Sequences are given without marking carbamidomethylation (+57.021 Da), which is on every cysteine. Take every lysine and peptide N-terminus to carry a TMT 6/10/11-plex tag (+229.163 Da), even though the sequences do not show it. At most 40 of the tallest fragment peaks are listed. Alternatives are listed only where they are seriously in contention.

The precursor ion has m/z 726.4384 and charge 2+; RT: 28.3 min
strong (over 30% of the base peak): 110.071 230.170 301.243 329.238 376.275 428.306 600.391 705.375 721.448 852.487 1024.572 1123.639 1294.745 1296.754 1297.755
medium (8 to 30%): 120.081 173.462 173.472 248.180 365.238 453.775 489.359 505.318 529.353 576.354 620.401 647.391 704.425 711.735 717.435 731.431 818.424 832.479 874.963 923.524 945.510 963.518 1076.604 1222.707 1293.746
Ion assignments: intact tag at 230.170 | a1 at 301.243 | b1 at 329.238 | y1 at 376.275 | b2 at 428.306 | y2 at 489.359 | b3 at 529.353 | b4 at 600.391 | y3 at 620.401 | y4-NH3 at 704.425 | parent-H2O++ at 717.435 | y4 at 721.448 | b5 at 731.431 | b6 at 832.479 | y5 at 852.487 | y6 at 923.524 | b7-H2O at 945.510 | b7 at 963.518 | y7 at 1024.572 | b8 at 1076.604 | y8 at 1123.639
Candidate: VVTAMTMLK, very high
Mods: only the fixed ones
Molecular formula: C59[13C]8H120N12[15N]2O16S2
Calculated monoisotopic mass: 1450.8657 Da
Precursor mass error: -2.4 ppm
Bonds covered: 8 of 8
Species: Chaetomium thermophilum
Observed mass: 1450.862 Da
Order taken from the database: none

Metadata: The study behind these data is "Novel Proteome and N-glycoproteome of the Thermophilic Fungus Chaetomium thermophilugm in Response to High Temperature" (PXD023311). Sample from Thermochaetoides thermophila. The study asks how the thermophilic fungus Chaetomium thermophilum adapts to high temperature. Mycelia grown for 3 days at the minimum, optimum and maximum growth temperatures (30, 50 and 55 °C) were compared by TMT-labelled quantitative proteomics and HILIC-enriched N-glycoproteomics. Experimental condition: strain: CGMCC 3.17990; material: mycelium; medium: CCM medium; time: 3 days growth; temperature: 30, 50 and 55 °C mixed in one TMT set; fraction: 16. Digestion enzyme: trypsin. Which instrument and fragmentation? Q Exactive Plus and HCD.